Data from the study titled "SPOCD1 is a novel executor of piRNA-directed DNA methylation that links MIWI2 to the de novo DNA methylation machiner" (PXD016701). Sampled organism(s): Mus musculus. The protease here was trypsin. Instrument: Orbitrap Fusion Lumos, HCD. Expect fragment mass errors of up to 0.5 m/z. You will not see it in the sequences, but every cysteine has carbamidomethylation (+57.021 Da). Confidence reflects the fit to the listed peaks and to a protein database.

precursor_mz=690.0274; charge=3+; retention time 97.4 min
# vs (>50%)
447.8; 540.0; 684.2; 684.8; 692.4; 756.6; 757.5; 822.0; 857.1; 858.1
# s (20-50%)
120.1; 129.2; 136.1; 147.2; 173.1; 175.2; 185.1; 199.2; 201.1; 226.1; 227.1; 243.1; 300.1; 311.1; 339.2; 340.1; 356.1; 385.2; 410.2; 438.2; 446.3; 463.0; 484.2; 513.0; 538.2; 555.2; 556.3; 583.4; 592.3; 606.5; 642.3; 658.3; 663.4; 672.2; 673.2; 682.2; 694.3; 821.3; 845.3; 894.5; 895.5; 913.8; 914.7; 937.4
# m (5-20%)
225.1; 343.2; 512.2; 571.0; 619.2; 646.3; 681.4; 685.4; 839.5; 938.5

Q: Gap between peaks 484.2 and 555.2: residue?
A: The peaks are 71.0 apart, matching alanine (A) with residue mass 71.0.

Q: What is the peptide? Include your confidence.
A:
1. QNLAEMGLAMDPNKAVPLR (prob. 99%)

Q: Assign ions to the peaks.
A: 175.2 [y1], 225.1 [b2-H2O], 243.1 [b2], 356.1 [b3], 385.2 [y3], 484.2 [y4], 538.2 [b5-H2O or y5-NH3], 555.2 [y5], 571.0 [y10²⁺], 606.5 [y11²⁺], 684.2 [parent-H2O³⁺], 821.3 [y15²⁺], 857.1 [y16²⁺], 894.5 [y8], 913.8 [y17²⁺]

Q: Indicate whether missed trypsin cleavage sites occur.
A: The number of missed sites is 1: after K14.